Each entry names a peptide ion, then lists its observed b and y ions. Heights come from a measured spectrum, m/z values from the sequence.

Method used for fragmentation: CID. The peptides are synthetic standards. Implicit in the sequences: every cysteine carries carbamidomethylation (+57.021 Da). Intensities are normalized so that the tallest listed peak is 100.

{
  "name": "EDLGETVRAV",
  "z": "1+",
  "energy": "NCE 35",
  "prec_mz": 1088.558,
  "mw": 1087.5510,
  "data": [[545.341, 4, "y5+"], [731.405, 1, "y7+"], [844.489, 100, "y8+"], [900.442, 7, "b8+"], [959.516, 7, "y9+"], [971.479, 5, "b9+"]]
}

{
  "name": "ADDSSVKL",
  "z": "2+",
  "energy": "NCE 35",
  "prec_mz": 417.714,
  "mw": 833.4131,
  "data": [[132.102, 24, "y1+"], [187.071, 41, "b2+"], [260.197, 35, "y2+"], [302.098, 22, "b3+"], [352.167, 24, "b7++"], [359.265, 16, "y3+"], [382.195, 8, "y7++"], [389.130, 22, "b4+"], [446.297, 27, "y4+"], [476.162, 8, "b5+"], [533.329, 32, "y5+"], [575.231, 43, "b6+"], [648.356, 100, "y6+"], [703.326, 54, "b7+"], [763.383, 14, "y7+"]]
}

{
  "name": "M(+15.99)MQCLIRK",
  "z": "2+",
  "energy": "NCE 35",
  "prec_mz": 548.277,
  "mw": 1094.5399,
  "data": [[279.083, 33, "b2+"], [303.214, 100, "y2+"], [407.142, 50, "b3+"], [409.239, 33, "y6++"], [416.298, 50, "y3+"], [474.760, 17, "y7++"], [475.224, 67, "b7++"], [529.382, 67, "y4+"], [680.256, 33, "b5+"], [689.413, 100, "y5+"], [793.341, 33, "b6+"], [817.471, 100, "y6+"], [948.512, 17, "y7+"], [949.442, 50, "b7+"]]
}

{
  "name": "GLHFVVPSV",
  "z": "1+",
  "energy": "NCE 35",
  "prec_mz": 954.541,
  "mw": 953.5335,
  "data": [[308.172, 1, "b3+"], [455.240, 5, "b4+"], [554.309, 24, "b5+"], [653.377, 100, "b6+"], [750.430, 2, "b7+"], [784.435, 3, "y7+"], [837.462, 5, "b8+"]]
}

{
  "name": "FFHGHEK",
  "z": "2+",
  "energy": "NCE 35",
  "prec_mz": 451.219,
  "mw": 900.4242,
  "data": [[147.113, 2, "y1+"], [276.155, 10, "y2+"], [295.144, 43, "b2+"], [304.151, 100, "y5++"], [313.645, 3, "b5++"], [378.167, 25, "b6++"], [413.214, 6, "y3+"], [432.203, 33, "b3+"], [470.236, 51, "y4+"], [489.224, 2, "b4+"], [607.295, 89, "y5+"], [626.283, 15, "b5+"], [754.363, 4, "y6+"], [755.326, 25, "b6+"]]
}

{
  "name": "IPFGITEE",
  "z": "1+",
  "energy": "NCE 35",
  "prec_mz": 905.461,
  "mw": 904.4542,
  "data": [[277.103, 2, "y2+"], [358.213, 10, "b3+"], [378.151, 8, "y3+"], [415.234, 71, "b4+"], [491.235, 5, "y4+"], [528.318, 55, "b5+"], [548.256, 8, "y5+"], [629.366, 17, "b6+"], [695.325, 11, "y6+"], [758.408, 67, "b7+"], [792.377, 100, "y7+"]]
}